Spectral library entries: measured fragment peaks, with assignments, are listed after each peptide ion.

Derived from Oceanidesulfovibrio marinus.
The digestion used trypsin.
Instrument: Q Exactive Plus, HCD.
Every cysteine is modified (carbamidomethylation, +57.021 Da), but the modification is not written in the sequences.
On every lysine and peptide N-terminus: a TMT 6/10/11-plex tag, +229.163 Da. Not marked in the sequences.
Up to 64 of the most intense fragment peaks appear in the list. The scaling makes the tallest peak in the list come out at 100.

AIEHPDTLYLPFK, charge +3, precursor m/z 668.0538
```text
	620.397/100 <y3>
	488.258/49 <b7-H2O^2>
	544.800/38 <b8-H2O^2>
	497.264/31 <b7^2>
	680.393/31 <b4>
	553.806/30 <b8^2>
	446.740/28 <b6^2>
	376.275/24 <y1>
	635.337/19 <b9^2>
	733.481/17 <y4>
	543.334/16 <b3>
	310.702/16 <y3^2>
	621.340/14
	539.808/14
	523.344/12 <y2>
	896.544/10 <y5>
	314.134/9 <int. PDT>
	530.803/9
	230.170/8 <whole tag>
	340.700/8 <b4^2>
	296.124/8 <int. PDT-H2O>
	110.072/7 <immonium H>
	652.400/6 <a4>
	531.793/6
	483.266/6
	136.076/5 <immonium Y>
	213.087/5 <int. PD>
	360.028/4
	751.418/4
	359.028/4
	427.219/4 <int. PDTL>
	475.247/4
	619.393/4
	409.207/3
	414.291/3 <b2>
	474.262/3
	120.081/3 <immonium F>
	590.281/3 <int. PDTLY>
	248.180/3
	217.133/3
	517.795/2
	626.332/2 <b9-H2O^2>
	691.881/2 <b10^2>
	301.207/2 <b1>
	561.301/2
	399.223/2
	562.287/2
	515.340/2 <a3>
	381.213/2
	487.759/2
	1009.631/2 <y6>
	496.763/2
	892.470/2 <b6>
	175.119/2
	572.271/2
	1269.671/2 <b9>
	553.307/2
	1110.682/2 <y7>
	367.244/2 <y4^2>
	463.273/2
	612.336/1
	1382.751/1 <b10>
	1106.603/1 <b8>
	458.280/1
```
Confidence: very high

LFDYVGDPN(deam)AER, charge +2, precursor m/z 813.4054
```text
	587.278/100 <y5>
	1039.530/56 <b7>
	375.198/48 <y3>
	605.349/22 <b3>
	175.119/15 <y1>
	343.253/11 <b1>
	230.170/10 <whole tag>
	569.267/8 <y5-H2O>
	768.413/7 <b4>
	490.225/6 <y4>
	867.481/6 <b5>
	1251.609/6 <b9>
	315.259/5 <a1>
	490.321/5 <b2>
	570.249/4 <y5-NH3>
	1021.451/3 <y9>
	1038.527/3
	247.129/3
	924.498/2 <b6>
	700.407/2
	831.482/2
	472.215/2 <y4-H2O>
	830.481/2
	601.386/2
	115.500/2
	687.386/2
	136.075/2 <immonium Y>
	184.096/2
	1468.676/1
	197.128/1
	444.218/1
	1283.556/1 <y11>
	527.245/1
	304.160/1 <y2>
	269.124/1
	248.180/1
	115.505/1
	394.163/1
	829.478/1
	287.134/1 <y2-NH3>
	967.542/1
	473.198/1 <y4-NH3>
	176.159/1
	839.490/1 <a5>
	800.469/1
```
Confidence: very high